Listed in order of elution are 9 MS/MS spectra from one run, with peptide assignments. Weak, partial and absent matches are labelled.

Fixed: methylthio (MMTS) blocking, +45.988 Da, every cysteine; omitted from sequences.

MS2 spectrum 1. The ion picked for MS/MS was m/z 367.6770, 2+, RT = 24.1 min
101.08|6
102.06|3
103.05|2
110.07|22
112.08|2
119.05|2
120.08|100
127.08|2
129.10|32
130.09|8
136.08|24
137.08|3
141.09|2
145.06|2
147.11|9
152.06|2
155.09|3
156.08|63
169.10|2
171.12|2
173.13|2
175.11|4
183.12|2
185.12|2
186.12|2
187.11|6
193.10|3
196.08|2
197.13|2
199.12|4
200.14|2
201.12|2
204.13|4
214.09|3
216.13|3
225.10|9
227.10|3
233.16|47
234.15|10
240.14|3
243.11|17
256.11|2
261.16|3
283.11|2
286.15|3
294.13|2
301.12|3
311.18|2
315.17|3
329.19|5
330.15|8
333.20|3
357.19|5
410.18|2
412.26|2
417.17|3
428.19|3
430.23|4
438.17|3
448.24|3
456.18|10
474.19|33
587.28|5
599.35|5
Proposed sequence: no peptide assigned

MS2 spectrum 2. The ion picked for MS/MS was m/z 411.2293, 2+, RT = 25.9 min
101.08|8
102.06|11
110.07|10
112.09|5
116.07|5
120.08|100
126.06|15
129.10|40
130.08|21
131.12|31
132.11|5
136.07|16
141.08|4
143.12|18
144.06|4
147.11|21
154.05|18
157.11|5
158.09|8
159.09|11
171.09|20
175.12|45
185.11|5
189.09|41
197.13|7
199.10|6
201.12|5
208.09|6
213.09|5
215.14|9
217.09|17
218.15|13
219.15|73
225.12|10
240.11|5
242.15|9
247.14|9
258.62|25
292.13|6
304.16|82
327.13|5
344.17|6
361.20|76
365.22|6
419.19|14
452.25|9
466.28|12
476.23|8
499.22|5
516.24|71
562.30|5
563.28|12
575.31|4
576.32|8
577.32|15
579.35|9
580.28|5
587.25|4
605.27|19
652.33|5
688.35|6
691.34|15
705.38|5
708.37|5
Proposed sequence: LQQSFAK
Estimated confidence: 0.95
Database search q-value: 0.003
Residues the ladder does not order: none
Fragment annotation: 120.08: F immonium, 147.11: y1, 201.12: y2-17, 218.15: y2, 225.12: b2-17, 242.15: b2, 365.22: y3, 452.25: y4, 562.30: y5-18, 563.28: y5-17, 691.34: y6-17, 708.37: y6

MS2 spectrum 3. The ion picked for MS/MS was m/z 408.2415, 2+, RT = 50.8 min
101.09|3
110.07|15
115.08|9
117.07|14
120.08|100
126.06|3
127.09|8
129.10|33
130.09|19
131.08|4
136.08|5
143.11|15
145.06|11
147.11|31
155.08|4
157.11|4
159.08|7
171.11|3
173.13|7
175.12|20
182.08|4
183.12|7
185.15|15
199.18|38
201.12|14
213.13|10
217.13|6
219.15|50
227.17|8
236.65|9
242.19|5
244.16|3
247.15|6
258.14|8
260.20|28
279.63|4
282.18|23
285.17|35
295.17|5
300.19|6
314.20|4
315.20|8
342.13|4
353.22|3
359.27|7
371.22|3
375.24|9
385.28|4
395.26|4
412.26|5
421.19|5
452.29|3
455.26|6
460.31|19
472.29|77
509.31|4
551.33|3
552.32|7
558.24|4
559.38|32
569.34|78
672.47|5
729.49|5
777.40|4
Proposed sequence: FVPPSIR
Estimated confidence: 0.65
Fragment annotation: 120.08: F immonium, 173.13: internal-SI-28, 175.12: y1, 201.12: internal-SI, 219.15: a2, 236.65: y4^2+, 247.15: b2, 285.17: y5^2+, 375.24: y3, 455.26: y4-17, 472.29: y4, 551.33: y5-18, 552.32: y5-17, 569.34: y5

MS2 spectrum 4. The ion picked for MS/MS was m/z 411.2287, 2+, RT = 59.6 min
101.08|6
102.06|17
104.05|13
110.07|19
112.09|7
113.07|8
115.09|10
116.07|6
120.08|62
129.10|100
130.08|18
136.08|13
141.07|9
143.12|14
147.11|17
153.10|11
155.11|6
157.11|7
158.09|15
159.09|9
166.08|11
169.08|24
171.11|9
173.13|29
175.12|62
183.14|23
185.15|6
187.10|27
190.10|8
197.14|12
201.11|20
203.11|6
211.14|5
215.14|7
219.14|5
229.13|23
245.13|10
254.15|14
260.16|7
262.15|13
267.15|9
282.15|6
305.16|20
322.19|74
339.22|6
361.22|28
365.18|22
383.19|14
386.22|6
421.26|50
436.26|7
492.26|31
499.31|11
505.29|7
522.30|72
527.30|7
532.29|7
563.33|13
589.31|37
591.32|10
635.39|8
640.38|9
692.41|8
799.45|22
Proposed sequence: EGLTVFR
Estimated confidence: 0.98
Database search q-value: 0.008
Residues the ladder does not order: none
Fragment annotation: 102.06: a1, 112.09: R-17 immonium, 120.08: F immonium, 158.09: y1-17, 175.12: y1, 282.15: b3-18, 305.16: y2-17, 322.19: y2, 383.19: b4-18, 421.26: y3, 522.30: y4, 635.39: y5, 692.41: y6
Another precursor seems to contribute: LGMKPIPMVSR [z=3] - 171.11: b2, 262.15: y2, 361.22: y3, 492.26: y4, 527.30: b5, 589.31: y5, 640.38: b6, 799.45: y7

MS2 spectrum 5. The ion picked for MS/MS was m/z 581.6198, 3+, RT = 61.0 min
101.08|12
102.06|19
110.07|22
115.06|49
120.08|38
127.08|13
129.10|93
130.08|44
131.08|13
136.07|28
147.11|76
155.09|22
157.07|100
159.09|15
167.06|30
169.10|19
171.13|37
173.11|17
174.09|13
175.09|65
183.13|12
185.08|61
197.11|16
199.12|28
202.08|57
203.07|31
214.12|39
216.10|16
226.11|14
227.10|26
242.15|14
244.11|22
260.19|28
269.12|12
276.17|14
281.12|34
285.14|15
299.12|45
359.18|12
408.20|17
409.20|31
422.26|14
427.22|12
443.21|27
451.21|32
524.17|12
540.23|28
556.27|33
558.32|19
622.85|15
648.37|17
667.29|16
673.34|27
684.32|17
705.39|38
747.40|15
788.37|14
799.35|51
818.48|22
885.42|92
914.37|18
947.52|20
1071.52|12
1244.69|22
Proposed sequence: VNATSGAASVPDDVFHR
Estimated confidence: 0.90
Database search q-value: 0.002
Residues the ladder does not order: V1-N2, A3-A8, S9-V10, V14-R17
Fragment annotation: 110.07: H immonium, 120.08: F immonium, 214.12: b2, 443.21: y7^2+, 558.32: y4, 673.34: y5, 788.37: y6, 885.42: y7, 1071.52: y9
Another precursor seems to contribute: SNPSNPSIELGPEFKK [z=3] - 202.08: b2, 648.37: y5, 705.39: y6, 818.48: y7, 947.52: y8, 1244.69: y11

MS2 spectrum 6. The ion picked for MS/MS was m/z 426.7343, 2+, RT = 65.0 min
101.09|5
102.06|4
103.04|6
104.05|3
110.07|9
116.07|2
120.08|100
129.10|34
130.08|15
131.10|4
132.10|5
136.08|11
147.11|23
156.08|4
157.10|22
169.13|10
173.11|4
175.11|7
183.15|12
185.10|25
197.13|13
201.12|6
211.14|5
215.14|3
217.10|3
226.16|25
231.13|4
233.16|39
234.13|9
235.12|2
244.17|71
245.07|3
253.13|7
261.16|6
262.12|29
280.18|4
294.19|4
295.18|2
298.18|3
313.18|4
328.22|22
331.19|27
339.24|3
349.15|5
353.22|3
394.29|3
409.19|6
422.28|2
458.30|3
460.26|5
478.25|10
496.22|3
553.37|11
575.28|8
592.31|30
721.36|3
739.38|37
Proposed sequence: IFNFSPK
Estimated confidence: 0.85
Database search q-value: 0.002
Residues the ladder does not order: N3-S5
Fragment annotation: 120.08: F immonium, 129.10: y1-18, 147.11: y1, 226.16: y2-18, 233.16: a2, 244.17: y2, 261.16: b2, 262.12: internal-FN, 349.15: internal-NFS, 409.19: internal-FNF, 460.26: y4-18, 496.22: internal-FNFS, 575.28: y5-17, 592.31: y5, 721.36: y6-18, 739.38: y6

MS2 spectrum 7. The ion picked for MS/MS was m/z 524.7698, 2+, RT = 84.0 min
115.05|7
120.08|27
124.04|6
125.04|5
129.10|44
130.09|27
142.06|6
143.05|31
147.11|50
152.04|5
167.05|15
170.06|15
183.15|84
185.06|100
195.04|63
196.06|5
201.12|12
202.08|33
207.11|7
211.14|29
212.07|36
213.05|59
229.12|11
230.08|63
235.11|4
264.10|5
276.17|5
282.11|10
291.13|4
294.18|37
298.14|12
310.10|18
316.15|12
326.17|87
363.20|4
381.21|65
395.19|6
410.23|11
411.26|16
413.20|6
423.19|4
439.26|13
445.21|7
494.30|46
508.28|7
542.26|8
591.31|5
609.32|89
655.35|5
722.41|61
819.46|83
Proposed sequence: DNPLDISFK
Estimated confidence: 0.95
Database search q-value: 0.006
Residues the ladder does not order: D1-N2
Fragment annotation: 120.08: F immonium, 129.10: y1-18, 130.09: y1-17, 147.11: y1, 183.15: internal-PL-28, 201.12: internal-IS, 202.08: a2, 211.14: internal-PL, 213.05: b2-17, 229.12: internal-LD, 230.08: b2, 276.17: y2-18, 294.18: y2, 310.10: b3-17, 316.15: internal-DIS, 326.17: internal-PLD, 363.20: y3-18, 381.21: y3, 410.23: y7^2+, 423.19: b4-17, 439.26: internal-PLDI, 494.30: y4, 609.32: y5, 722.41: y6, 819.46: y7

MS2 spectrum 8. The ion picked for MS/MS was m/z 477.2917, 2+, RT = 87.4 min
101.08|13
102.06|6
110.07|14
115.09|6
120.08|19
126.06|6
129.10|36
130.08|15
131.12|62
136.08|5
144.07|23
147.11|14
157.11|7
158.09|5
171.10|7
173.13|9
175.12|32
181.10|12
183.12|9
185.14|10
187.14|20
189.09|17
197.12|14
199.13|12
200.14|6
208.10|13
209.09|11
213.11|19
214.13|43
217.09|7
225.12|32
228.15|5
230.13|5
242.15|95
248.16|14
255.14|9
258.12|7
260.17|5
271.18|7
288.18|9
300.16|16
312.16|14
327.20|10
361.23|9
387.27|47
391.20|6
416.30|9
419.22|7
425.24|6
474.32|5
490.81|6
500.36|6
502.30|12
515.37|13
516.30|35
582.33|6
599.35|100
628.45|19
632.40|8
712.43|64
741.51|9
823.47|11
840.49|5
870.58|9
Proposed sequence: LQLPDVLR
Estimated confidence: 0.98
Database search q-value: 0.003
Residues the ladder does not order: V6-L7
Fragment annotation: 158.09: y1-17, 175.12: y1, 242.15: b2, 271.18: y2-17, 387.27: y3, 425.24: internal-LPDV, 502.30: y4, 582.33: y5-17, 599.35: y5, 712.43: y6, 823.47: y7-17, 840.49: y7

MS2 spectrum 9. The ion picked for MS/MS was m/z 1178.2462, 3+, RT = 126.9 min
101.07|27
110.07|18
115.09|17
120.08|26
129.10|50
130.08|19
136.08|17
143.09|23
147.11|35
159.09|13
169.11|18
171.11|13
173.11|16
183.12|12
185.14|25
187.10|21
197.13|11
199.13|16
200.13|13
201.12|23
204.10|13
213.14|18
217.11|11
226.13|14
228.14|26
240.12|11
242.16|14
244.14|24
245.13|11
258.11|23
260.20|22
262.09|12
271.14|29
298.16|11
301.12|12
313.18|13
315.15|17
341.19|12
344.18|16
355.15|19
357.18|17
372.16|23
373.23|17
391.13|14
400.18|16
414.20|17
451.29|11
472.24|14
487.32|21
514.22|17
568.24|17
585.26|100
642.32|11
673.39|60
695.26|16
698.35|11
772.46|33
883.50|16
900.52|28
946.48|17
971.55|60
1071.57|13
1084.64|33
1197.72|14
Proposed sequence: VQENALTDTTTKADDASEANMELLAQVGENLLK
Estimated confidence: 0.90
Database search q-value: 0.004
Source protein: Patatin protein (Q2MYW8)
Species: Solanum tuberosum
Residues the ladder does not order: V1-Q2, N4-E22, G28-E29, N30-L31
Fragment annotation: 147.11: y1, 228.14: b2, 260.20: y2, 357.18: b3, 400.18: internal-VGEN, 487.32: y4, 673.39: y6, 772.46: y7, 883.50: y8-17, 900.52: y8, 971.55: y9, 1084.64: y10, 1197.72: y11

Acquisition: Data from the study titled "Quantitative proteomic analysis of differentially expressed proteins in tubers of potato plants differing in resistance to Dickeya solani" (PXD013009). Taxonomy: Solanum tuberosum. Sample conditions: material: tuber tissue. Digested with trypsin. The peptides were measured on Q Exactive.